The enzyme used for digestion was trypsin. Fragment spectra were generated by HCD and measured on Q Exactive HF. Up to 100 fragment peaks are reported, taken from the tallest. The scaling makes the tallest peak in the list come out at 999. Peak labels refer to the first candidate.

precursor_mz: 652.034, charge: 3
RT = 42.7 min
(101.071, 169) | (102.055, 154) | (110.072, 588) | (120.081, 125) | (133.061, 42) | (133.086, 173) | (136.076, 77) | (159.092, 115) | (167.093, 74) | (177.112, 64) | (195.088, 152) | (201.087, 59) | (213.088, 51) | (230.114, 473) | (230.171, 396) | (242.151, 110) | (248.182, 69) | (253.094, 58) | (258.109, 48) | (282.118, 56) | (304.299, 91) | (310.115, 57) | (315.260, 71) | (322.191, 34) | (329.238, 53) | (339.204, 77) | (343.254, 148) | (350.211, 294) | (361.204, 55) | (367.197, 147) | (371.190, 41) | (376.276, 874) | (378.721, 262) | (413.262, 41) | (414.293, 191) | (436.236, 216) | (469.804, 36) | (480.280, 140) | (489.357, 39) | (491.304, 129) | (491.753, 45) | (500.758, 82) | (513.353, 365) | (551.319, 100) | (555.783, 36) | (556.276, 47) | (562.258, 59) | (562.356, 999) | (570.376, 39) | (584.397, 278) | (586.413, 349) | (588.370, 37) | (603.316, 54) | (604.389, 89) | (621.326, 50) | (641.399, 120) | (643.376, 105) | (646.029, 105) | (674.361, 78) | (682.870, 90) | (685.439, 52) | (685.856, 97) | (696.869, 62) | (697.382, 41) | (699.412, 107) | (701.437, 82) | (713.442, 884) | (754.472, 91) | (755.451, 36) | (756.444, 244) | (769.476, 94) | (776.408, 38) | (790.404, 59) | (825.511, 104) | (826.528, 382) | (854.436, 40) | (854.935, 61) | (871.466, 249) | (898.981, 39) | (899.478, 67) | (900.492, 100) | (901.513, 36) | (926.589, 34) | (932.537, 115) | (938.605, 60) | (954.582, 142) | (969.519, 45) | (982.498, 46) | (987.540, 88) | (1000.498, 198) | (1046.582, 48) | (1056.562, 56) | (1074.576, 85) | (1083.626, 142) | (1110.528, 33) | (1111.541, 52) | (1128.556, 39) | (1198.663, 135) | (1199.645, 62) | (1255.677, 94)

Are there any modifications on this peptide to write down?
Yes. Modification entry: a TMT 6/10/11-plex tag on the N-terminus, deamidation on N9 and a TMT 6/10/11-plex tag on K13.

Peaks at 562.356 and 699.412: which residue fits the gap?
A difference of 137.056 is observed; it matches histidine (H), residue mass 137.059.

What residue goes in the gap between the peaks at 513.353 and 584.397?
The gap equals 71.044 and corresponds to alanine (A), which has a residue mass of 71.037.

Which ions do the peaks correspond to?
  376.276 y1 +K[TMT6plex]
  562.356 y2 +W
  699.412 y3 +H
  350.211 y3²⁺
  756.444 y4 +G
  378.721 y4²⁺
  871.466 y5 +N[Deamidated]
  436.236 y5²⁺
  1000.498 y6 +E
  500.758 y6²⁺
  1128.556 y7 +Q
  621.326 y8²⁺ +L
  685.856 y9²⁺ +E
  343.254 b1 +[TMT6plex]-L
  414.293 b2 +A
  513.353 b3 +V
  584.397 b4 +A
  713.442 b5 +E
  826.528 b6 +L
  954.582 b7 +Q
  1083.626 b8 +E
  1198.663 b9 +N[Deamidated]
  1255.677 b10 +G
  696.869 b11²⁺ +H
  854.436 y5-NH3
  982.498 y6-H2O
  491.753 y6-H2O²⁺
  1111.541 y7-NH3
  555.783 y7-H2O²⁺
  556.276 y7-NH3²⁺
  315.260 a1
  926.589 a7
  646.029 precursor-H2O³⁺
  167.093 int. GH-CO
  195.088 int. GH
  201.087 int. AE
  230.114 int. QE-CO
  242.151 int. LQ
  258.109 int. QE
  310.115 int. N[Deamidated]GH
  371.190 int. ELQ
  101.071 immonium Q
  102.055 immonium E
  110.072 immonium H
  159.092 immonium W
  230.171 tag ion

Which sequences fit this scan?
[TMT6plex]-LAVAELQEN[Deamidated]GHWK[TMT6plex] [0.99]